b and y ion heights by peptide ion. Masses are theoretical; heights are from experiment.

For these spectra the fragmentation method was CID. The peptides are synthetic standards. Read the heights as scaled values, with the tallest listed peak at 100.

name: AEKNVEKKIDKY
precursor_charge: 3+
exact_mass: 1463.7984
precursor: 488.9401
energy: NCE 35
mz: [1155.64, 1136.63, 1040.61, 1022.59, 927.53, 923.52, 799.43, 794.48, 697.39, 671.34, 666.38, 642.37, 632.87, 578.32, 568.82, 542.29, 538.29, 520.81, 511.80, 464.27, 443.22, 425.20, 400.22, 397.74, 336.17, 333.69, 329.18, 310.18, 269.65, 222.12, 213.11, 201.09, 182.08, 165.09]
rel: [3, 1, 2, 1, 1, 2, 9, 5, 16, 25, 19, 100, 79, 52, 27, 36, 19, 9, 7, 23, 7, 10, 2, 54, 1, 14, 2, 18, 1, 1, 1, 10, 16, 7]
annotation: ["b10", "y9", "b9", "y8", "b8", "y7", "b7", "y6", "y11^2+", "b6", "y5", "b11^2+", "y10^2+", "b10^2+", "y9^2+", "b5", "y4", "b9^2+", "y8^2+", "b8^2+", "b4", "y3", "b7^2+", "y6^2+", "b6^2+", "y5^2+", "b3", "y2", "y4^2+", "b4^2+", "y3^2+", "b2", "y1", "b3^2+"]

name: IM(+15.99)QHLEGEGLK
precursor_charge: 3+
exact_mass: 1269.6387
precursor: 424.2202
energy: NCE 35
mz: [1011.46, 954.43, 882.47, 825.39, 768.37, 745.41, 639.33, 632.33, 579.28, 562.77, 526.24, 506.23, 505.77, 503.28, 477.72, 446.26, 441.74, 413.20, 389.19, 384.69, 373.21, 320.17, 317.22, 316.67, 263.63, 261.13, 260.20, 252.14, 159.11, 147.11]
rel: [3, 1, 1, 1, 1, 5, 1, 16, 100, 2, 17, 14, 10, 16, 2, 1, 5, 2, 1, 6, 9, 4, 6, 1, 4, 4, 1, 1, 1, 3]
annotation: ["b9", "b8", "y8", "b7", "b6", "y7", "b5", "y6", "y10^2+", "b10^2+", "b4", "b9^2+", "y9^2+", "y5", "b8^2+", "y4", "y8^2+", "b7^2+", "b3", "b6^2+", "y7^2+", "b5^2+", "y3", "y6^2+", "b4^2+", "b2", "y2", "y5^2+", "y3^2+", "y1"]

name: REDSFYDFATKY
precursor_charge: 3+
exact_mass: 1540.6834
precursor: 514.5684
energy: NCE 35
mz: [1232.52, 1131.47, 1060.44, 913.37, 907.42, 798.34, 744.36, 693.30, 680.81, 635.28, 629.33, 628.78, 616.76, 571.26, 566.24, 530.72, 488.21, 482.26, 457.19, 454.21, 411.22, 401.18, 399.67, 372.68, 318.14, 315.17, 310.18, 286.15, 244.61, 206.12, 201.09, 182.08]
rel: [7, 2, 1, 5, 1, 3, 5, 1, 100, 10, 5, 1, 7, 1, 9, 9, 4, 11, 5, 17, 7, 2, 6, 4, 3, 3, 4, 1, 1, 1, 1, 18]
annotation: ["b10", "b9", "b8", "b7", "y7", "b6", "y6", "y11^2+", "b11^2+", "b5", "y5", "y10^2+", "b10^2+", "y9^2+", "b9^2+", "b8^2+", "b4", "y4", "b7^2+", "y7^2+", "y3", "b3", "b6^2+", "y6^2+", "b5^2+", "y5^2+", "y2", "b2", "b4^2+", "y3^2+", "b3^2+", "y1"]

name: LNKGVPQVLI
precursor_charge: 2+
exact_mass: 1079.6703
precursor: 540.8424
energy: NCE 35
mz: [967.59, 949.58, 853.55, 836.50, 737.43, 725.46, 668.43, 609.37, 569.37, 512.32, 484.30, 475.30, 472.31, 427.28, 418.75, 413.25, 369.22, 356.23, 344.25, 305.19, 245.19, 228.13]
rel: [1, 2, 2, 13, 3, 2, 1, 1, 96, 100, 2, 26, 1, 2, 7, 1, 1, 2, 1, 1, 6, 1]
annotation: ["y9", "b9", "y8", "b8", "b7", "y7", "y6", "b6", "y5", "b5", "y9^2+", "b9^2+", "y4", "y8^2+", "b8^2+", "b4", "b7^2+", "b3", "y3", "b6^2+", "y2", "b2"]

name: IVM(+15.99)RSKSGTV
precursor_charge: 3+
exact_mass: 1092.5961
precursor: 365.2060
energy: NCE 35
mz: [818.46, 731.42, 603.33, 578.31, 516.30, 491.28, 490.76, 488.77, 441.23, 438.24, 409.73, 360.20, 302.17, 276.16, 258.65, 246.14, 219.13, 213.16, 118.09]
rel: [1, 1, 1, 1, 1, 38, 60, 13, 100, 1, 3, 1, 1, 1, 1, 1, 1, 8, 1]
annotation: ["b7", "b6", "b5", "y6", "b4", "y5", "y9^2+", "b9^2+", "y8^2+", "b8^2+", "b7^2+", "b3", "b5^2+", "y3", "b4^2+", "y5^2+", "y2", "b2", "y1"]

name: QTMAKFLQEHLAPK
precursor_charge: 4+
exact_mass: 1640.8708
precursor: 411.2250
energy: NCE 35
mz: [1082.60, 948.50, 935.53, 822.45, 820.44, 748.39, 707.35, 699.86, 694.39, 664.34, 641.37, 607.80, 605.85, 565.35, 560.29, 539.27, 505.28, 499.26, 474.75, 471.60, 468.27, 466.91, 443.23, 432.19, 428.29, 427.92, 411.73, 405.54, 404.24, 361.54, 361.15, 347.70, 315.20, 312.52, 283.18, 274.82, 244.17, 232.13, 230.11, 214.65, 189.12, 158.10, 147.11]
rel: [1, 1, 1, 5, 1, 1, 1, 1, 5, 2, 3, 3, 1, 9, 7, 2, 13, 22, 4, 53, 27, 2, 2, 3, 72, 72, 4, 8, 31, 100, 2, 5, 15, 6, 11, 3, 11, 1, 2, 4, 1, 1, 9]
annotation: ["y9", "b8", "y8", "y7", "b7", "b13^2+", "b6", "b12^2+", "y6", "b11^2+", "y11^2+", "b10^2+", "y10^2+", "y5", "b5", "b9^2+", "y13^3+", "b13^3+", "b8^2+", "y12^3+", "y8^2+", "b12^3+", "b11^3+", "b4", "y4", "y11^3+", "y7^2+", "b10^3+", "y10^3+", "y9^3+", "b3", "y6^2+", "y3", "y8^3+", "y5^2+", "y7^3+", "y2", "y6^3+", "b2", "y4^2+", "y5^3+", "y3^2+", "y1"]